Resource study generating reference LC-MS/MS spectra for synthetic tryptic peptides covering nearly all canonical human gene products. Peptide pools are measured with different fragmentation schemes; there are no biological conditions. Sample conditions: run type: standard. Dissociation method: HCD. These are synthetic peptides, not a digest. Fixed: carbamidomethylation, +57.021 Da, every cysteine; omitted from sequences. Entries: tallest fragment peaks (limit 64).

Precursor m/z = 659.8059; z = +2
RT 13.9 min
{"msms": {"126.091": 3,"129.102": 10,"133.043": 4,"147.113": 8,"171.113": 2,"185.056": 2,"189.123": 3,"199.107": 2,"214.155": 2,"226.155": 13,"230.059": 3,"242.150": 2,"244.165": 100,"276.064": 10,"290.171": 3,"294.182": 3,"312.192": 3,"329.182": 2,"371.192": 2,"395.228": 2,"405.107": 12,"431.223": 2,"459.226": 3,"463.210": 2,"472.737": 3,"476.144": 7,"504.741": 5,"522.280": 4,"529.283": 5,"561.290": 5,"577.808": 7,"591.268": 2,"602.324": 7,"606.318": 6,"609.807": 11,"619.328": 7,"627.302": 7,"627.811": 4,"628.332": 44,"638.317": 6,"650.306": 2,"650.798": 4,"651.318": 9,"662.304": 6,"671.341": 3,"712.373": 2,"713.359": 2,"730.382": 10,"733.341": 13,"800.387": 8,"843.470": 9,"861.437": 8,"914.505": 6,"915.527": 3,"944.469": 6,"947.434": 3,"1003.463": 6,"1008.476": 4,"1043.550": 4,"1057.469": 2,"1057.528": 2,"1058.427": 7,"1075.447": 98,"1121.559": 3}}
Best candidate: CDEALQSRDPK, probability 99%
Modified residues: only the fixed ones; Calculated mass: 1317.5983 Da; Precursor mass error: -0.8 ppm; Explained intensity: 59%; Residues whose order the peaks leave open: C1-D2, S7-D9
Explained peaks: y1-H2O = 129.102, a1 = 133.043, y1 = 147.113, LQ-CO internal = 214.155, y2-H2O = 226.155, LQ internal = 242.150, y2 = 244.165, b2 = 276.064, LQS internal = 329.182, b3 = 405.107, b4 = 476.144, y9^2 = 522.280, y5 = 602.324, prec-H2O^2 = 650.798, y6-H2O = 712.373, y6-NH3 = 713.359, y6 = 730.382, y7 = 843.470, y8 = 914.505, y9 = 1043.550, b9-NH3 = 1058.427, b9 = 1075.447